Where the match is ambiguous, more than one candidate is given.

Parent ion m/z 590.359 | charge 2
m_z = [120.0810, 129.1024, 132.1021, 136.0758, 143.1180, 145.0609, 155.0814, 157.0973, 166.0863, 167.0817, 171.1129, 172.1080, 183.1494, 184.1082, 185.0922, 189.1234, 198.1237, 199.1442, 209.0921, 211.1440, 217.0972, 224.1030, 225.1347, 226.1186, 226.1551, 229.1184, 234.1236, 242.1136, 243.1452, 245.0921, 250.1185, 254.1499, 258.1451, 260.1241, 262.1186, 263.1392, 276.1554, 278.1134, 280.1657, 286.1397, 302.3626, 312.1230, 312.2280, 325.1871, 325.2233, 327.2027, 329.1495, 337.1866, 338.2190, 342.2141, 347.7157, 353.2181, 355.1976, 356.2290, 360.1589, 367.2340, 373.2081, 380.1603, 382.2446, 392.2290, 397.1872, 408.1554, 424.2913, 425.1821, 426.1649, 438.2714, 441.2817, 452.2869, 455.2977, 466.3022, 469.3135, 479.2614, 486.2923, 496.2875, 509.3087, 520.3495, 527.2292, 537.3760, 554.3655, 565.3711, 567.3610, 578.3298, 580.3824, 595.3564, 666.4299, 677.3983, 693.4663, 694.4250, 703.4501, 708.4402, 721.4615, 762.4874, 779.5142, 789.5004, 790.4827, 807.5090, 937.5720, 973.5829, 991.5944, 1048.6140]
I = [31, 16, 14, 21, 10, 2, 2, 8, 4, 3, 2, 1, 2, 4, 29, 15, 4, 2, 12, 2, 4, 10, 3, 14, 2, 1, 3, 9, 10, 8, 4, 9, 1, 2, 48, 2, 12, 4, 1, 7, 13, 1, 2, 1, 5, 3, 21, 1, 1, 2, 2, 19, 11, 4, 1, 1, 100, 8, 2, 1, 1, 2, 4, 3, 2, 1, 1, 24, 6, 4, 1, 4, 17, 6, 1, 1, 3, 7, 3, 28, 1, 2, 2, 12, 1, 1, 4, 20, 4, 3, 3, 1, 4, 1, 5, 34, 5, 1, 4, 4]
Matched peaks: 132.1021 -> y1; 171.1129 -> y2-18; 189.1234 -> y2; 224.1030 -> internal PSG-18; 225.1347 -> b2-18; 226.1186 -> b2-17; 242.1136 -> internal PSG; 243.1452 -> b2; 254.1499 -> internal PGV; 258.1451 -> y3-18; 276.1554 -> y3; 312.2280 -> internal VVL; 347.7157 -> b7(2+); 353.2181 -> internal PGVV; 355.1976 -> y4-18; 373.2081 -> y4; 382.2446 -> internal KPGV; 452.2869 -> internal PGVVV; 479.2614 -> b5-17; 486.2923 -> y5; 496.2875 -> b5; 565.3711 -> internal PGVVVL; 567.3610 -> a6; 578.3298 -> b6-17; 595.3564 -> b6; 666.4299 -> a7; 677.3983 -> b7-17; 694.4250 -> b7; 779.5142 -> a8; 789.5004 -> b8-18; 790.4827 -> b8-17; 807.5090 -> b8; 937.5720 -> y10; 973.5829 -> b10-18; 991.5944 -> b10; 1048.6140 -> b11
Call: NKPGVVVLPSGL [high, 99%]
Explained intensity: 53%; Observed mass: 1178.703 Da; Specificity: one end was not made by the enzyme

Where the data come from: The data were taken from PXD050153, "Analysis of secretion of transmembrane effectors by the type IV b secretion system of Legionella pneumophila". Source organism: Legionella pneumophila. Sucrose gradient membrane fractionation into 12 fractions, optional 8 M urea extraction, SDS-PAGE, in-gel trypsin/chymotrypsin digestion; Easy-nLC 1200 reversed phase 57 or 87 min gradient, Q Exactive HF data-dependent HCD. Cleavage enzyme: trypsin. The peptide ions were fragmented by HCD.